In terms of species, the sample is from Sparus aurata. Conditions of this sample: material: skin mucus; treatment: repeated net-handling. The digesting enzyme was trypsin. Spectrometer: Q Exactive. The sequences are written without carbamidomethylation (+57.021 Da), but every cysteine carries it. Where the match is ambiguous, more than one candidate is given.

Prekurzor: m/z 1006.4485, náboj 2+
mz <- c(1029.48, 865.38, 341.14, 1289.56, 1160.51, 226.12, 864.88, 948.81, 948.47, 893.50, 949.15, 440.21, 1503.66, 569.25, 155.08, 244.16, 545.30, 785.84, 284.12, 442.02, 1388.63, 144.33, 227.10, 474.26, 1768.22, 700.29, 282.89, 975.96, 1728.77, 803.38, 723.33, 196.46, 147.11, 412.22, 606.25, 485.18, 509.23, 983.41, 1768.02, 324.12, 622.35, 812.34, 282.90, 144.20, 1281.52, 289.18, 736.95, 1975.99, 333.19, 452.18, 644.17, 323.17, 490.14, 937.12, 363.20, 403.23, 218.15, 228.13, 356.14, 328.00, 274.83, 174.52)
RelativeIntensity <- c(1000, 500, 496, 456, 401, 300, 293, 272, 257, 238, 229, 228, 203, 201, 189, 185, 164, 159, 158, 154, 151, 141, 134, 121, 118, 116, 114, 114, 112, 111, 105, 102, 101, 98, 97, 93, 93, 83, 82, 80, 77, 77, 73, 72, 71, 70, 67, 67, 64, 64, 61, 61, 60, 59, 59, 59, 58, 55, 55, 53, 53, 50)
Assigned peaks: y1 = 147.11, y2 = 218.15, y3 = 289.18, y4 = 403.23, y5 = 474.26, y6 = 545.30, y8 = 803.38, y10 = 1029.48, y11 = 1160.51, y12 = 1289.56, y13 = 1388.63, y14 = 1503.66, y16 = 1728.77, y16 2+ = 864.88, b2 = 155.08, b3 = 284.12, b5 = 509.23, b7 = 723.33, b9 = 983.41, b6-H2O = 606.25, int(PQ) = 226.12, int(PE) = 227.10, int(PQD) = 341.14, int(PEE) = 356.14, int(PQDV) = 440.21, int(PEEE) = 485.18, int(PQDVE) = 569.25, int(PQDVEM) = 700.29, y16 2+ iso1 = 865.38
Assignment: GPEPQDVEMPEEEAANAAK, 0.99
Monoisotopic mass: 2010.8841 Da
Error: -0.8 ppm
Explained intensity: 64%
Protein: 26S proteasome non-ATPase regulatory subunit 3 (PSMD3, A0A671WHM3)
Position in protein: 28-46
Taxon: Sparus aurata
Specificity: one end was not made by the enzyme